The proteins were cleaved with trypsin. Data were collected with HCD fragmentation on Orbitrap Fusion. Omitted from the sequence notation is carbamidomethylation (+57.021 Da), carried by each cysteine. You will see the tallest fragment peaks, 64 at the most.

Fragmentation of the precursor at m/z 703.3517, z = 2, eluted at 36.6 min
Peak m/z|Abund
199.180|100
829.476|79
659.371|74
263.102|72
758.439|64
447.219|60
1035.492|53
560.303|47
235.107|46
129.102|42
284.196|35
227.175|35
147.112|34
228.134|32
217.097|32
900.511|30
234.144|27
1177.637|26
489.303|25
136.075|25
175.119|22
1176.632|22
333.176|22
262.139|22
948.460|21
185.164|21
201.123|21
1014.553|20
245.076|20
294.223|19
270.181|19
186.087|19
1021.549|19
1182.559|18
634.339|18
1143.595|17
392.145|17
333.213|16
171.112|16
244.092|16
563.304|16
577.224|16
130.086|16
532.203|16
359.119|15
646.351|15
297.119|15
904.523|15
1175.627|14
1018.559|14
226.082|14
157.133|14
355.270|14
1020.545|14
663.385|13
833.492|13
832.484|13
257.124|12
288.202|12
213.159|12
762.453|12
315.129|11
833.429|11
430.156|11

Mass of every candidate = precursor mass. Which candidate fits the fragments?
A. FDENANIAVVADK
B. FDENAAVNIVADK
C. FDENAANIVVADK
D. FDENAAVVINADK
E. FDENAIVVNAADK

Answer: D (FDENAAVVINADK). Matched b and y ions by option: 10 for A, 12 for B, 11 for C, 14 for D and 10 for E.

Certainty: 99%
Fragment assignments:
* 129.102 = y1-H2O
* 130.086 = y1-NH3
* 147.112 = y1
* 235.107 = a2
* 257.124 = int. NAA
* 262.139 = y2
* 263.102 = b2
* 270.181 = int. AVV
* 297.119 = int. ENA-H2O
* 315.129 = int. ENA
* 333.176 = y3
* 359.119 = int. DEN
* 392.145 = b3
* 430.156 = int. DENA
* 447.219 = y4
* 560.303 = y5
* 577.224 = b5
* 659.371 = y6
* 758.439 = y7
* 829.476 = y8
* 900.511 = y9
* 1014.553 = y10
* 1143.595 = y11